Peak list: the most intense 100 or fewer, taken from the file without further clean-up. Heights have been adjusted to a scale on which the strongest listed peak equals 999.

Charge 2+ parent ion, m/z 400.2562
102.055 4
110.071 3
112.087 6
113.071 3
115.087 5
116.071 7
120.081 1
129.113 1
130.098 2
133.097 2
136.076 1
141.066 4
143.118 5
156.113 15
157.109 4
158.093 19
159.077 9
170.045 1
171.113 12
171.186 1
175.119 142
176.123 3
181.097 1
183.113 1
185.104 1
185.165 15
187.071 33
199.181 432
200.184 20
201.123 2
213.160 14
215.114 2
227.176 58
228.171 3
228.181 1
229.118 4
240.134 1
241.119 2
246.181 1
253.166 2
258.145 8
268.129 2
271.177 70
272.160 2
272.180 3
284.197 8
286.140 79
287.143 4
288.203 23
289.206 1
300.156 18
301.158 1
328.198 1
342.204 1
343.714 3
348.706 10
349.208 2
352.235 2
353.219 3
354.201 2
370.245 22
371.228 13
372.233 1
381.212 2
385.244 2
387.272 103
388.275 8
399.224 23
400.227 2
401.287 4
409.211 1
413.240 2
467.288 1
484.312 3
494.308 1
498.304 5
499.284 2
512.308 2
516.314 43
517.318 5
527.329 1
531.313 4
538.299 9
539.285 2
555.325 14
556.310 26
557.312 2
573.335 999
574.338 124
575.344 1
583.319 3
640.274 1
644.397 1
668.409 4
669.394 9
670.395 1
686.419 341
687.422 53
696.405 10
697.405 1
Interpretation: LLGEVIR
Probability: 0.99
Lower-ranked matches: n/a
Molecular formula: C36H66N10O10 | Monoisotopic mass: 798.4963 Da | Explained intensity: 95% | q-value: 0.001 | Measured neutral mass: 798.498 Da | Termini: one end was not made by the enzyme | Order taken from the database: none
Peak annotations: 102.055 (imm. E) | 112.087 (imm. R-NH3) | 129.113 (imm. R) | 143.118 (int. LG-CO) | 157.109 (y1-H2O) | 158.093 (y1-NH3) | 159.077 (int. GE-CO) | 171.113 (int. LG) | 175.119 (y1) | 176.123 (y1 M+1) | 185.165 (int. VI-CO) | 187.071 (int. GE) | 199.181 (a2) | 200.184 (a2 M+1) | 201.123 (int. EV-CO) | 213.160 (int. VI) | 227.176 (b2) | 228.181 (b2 M+1) | 229.118 (int. EV) | 268.129 (int. GEV-H2O) | 271.177 (y2-NH3) | 272.180 (y2-NH3 M+1) | 284.197 (b3) | 286.140 (int. GEV) | 287.143 (int. GEV M+1) | 288.203 (y2) | 289.206 (y2 M+1) | 300.156 (int. LGE) | 301.158 (int. LGE M+1) | 342.204 (int. EVI) | 343.714 (y6^2) | 370.245 (y3-NH3) | 385.244 (a4) | 387.272 (y3) | 388.275 (y3 M+1) | 399.224 (int. LGEV) | 400.227 (int. LGEV M+1) | 413.240 (b4) | 484.312 (a5) | 498.304 (y4-H2O) | 499.284 (y4-NH3) | 512.308 (b5) | 516.314 (y4) | 517.318 (y4 M+1) | 555.325 (y5-H2O) | 556.310 (y5-NH3) | 557.312 (y5-NH3 M+1) | 573.335 (y5) | 574.338 (y5 M+1) | 575.344 (y5 M+2) | 668.409 (y6-H2O) | 669.394 (y6-NH3) | 670.395 (y6-NH3 M+1) | 686.419 (y6) | 687.422 (y6 M+1)

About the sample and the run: Proteolysis was carried out with trypsin. The fragmentation method was HCD.